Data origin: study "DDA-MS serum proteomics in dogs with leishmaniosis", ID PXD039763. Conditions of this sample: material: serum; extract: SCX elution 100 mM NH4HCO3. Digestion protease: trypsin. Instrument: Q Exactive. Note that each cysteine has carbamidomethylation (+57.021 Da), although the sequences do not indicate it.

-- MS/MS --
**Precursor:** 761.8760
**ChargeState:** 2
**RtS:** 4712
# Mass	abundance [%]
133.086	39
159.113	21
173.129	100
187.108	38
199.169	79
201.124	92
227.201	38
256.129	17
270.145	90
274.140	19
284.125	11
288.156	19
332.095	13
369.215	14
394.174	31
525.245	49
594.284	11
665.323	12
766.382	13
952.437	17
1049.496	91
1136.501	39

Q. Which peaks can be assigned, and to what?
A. 159.113 internal SV-CO, 173.129 a(2)+, 187.108 internal SV, 201.124 b(2)+, 256.129 internal SVS-H2O, 270.145 b(3)-H2O+, 274.140 internal SVS, 284.125 internal PGE, 288.156 b(3)+, 369.215 b(4)-H2O+, 394.174 y(3)+, 525.245 y(10)++, 594.284 y(5)+, 665.323 y(6)+, 766.382 y(7)+, 952.437 y(9)+, 1049.496 y(10)+

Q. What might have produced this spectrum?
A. SLSVSPGETASISCK
Est. probability: 0.99